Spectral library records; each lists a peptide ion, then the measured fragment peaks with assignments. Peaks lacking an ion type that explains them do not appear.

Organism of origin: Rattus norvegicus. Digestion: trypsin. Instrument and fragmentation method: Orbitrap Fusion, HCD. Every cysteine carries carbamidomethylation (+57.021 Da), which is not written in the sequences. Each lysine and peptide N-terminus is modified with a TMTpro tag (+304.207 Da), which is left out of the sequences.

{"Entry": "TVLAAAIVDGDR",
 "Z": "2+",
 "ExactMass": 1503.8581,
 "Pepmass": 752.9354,
 "mass_to_charge": [158.0923,175.1189,214.1185,256.1652,273.1194,305.2144,327.2026,330.1407,347.1672,355.2338,378.2671,387.1503,406.2621,445.1677,462.1939,477.3347,487.3205,505.3304,544.2366,561.2622,590.4182,618.4142,674.3463,689.4512,743.9316,745.3834,760.4881,816.4221,831.5250,887.4582,944.6096,1000.5413,1099.6100,1158.7043],
 "ab": [56,480,13,24,26,115,49,40,1000,26,46,17,224,39,45,30,23,125,19,29,16,158,24,110,39,42,116,34,179,57,43,67,70,42],
 "annotation": ["y1-NH3","y1","internal-AAA","internal-LAA","y2-NH3","cleaved tag","internal-LAAA","y3-NH3","y3","internal-VLAA","a1","internal-VDGD","b1","y4-NH3","y4","a2","b2-H2O","b2","y5-NH3","y5","a3","b3","y6","b4","precursor-H2O++","y7","b5","y8","b6","y9","b7","y10","y11","b9"]}
Conf.: 0.99

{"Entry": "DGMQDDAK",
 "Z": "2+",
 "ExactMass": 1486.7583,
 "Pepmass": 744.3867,
 "mass_to_charge": [305.2146,392.2467,420.2414,451.3199,477.2628,522.3570,580.3081,608.3028,637.3841,708.3678,735.3806,735.8724,736.3627,752.4101,851.3880,880.4713,966.4153,1037.4524,1068.5314],
 "ab": [1000,218,986,628,215,885,154,234,608,74,122,92,298,262,656,210,825,262,282],
 "annotation": ["cleaved tag","a1","b1","y1","b2","y2","a3","b3","y3","a4","precursor-H2O++","precursor-NH3++","b4","y4","b5","y5","b6","b7","y7"]}
Conf.: 0.99